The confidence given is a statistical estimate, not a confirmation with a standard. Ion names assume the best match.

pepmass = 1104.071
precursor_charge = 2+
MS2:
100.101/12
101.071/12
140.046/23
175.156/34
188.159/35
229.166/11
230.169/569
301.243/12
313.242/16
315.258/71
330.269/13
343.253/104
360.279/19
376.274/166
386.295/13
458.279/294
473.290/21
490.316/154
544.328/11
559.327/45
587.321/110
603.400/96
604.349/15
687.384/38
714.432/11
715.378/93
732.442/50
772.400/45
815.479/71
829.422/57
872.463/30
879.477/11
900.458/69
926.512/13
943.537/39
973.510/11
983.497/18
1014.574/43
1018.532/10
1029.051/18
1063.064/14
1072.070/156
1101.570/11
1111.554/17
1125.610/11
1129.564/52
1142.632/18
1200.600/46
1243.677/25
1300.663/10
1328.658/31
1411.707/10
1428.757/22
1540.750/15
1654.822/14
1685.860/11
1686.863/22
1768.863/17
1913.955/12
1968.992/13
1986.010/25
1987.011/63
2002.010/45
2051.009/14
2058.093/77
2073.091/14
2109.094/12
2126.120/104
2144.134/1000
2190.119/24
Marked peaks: 376.27 is y1; 490.32 is y2; 603.40 is y3; 732.44 is y4; 879.48 is y5; 343.25 is b1; 458.28 is b2; 587.32 is b3; 715.38 is b4; 772.40 is b5; 829.42 is b6; 900.46 is b7; 1129.56 is b9; 1200.60 is b10; 1328.66 is b11; 473.29 is y2-NH3; 714.43 is y4-H2O; 815.48 is y5-CH4SO; 943.54 is y6-CH4SO; 1014.57 is y7-CH4SO; 1142.63 is y8-CH4SO; 1243.68 is y9-CH4SO; 1428.76 is y12-CH4SO; 1685.86 is y14-CH4SO; 983.50 is b8-H2O; 1111.55 is b9-H2O; 315.26 is a1; 559.33 is a3; 687.38 is a4; 872.46 is a7; 1101.57 is a9; 1300.66 is a11; 1072.07 is precursor-CH4SO^2; 101.07 is imm(Q); 230.17 is cleaved tag; 1686.86 is y14-CH4SO iso1
Sequence: [TMT6plex]-LDEQGGATQAQM[Oxidation]ELNK[TMT6plex] (prob. 99%)
Modified residues: a TMT 6/10/11-plex tag on the N-terminus, oxidation on M12 and a TMT 6/10/11-plex tag on K16
Elemental formula: C86[13C]8H157N23[15N]2O33S
Calculated monoisotopic mass: 2206.1305 Da
Explained intensity: 60%
Cleavages seen: 14 of 15
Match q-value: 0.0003
Protein: Myosin motor domain-containing protein (NEMVEDRAFT_v1g60683, A7RUF8)
Organism: Nematostella vectensis
Order not shown by the fragments: T8-Q9

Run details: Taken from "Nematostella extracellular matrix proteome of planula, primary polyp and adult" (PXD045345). Source organism: Nematostella vectensis. Sample conditions: material: decellularized mesoglea (extracellular matrix). Proteins were proteolysed with trypsin. Mass spectrometer used: Q Exactive.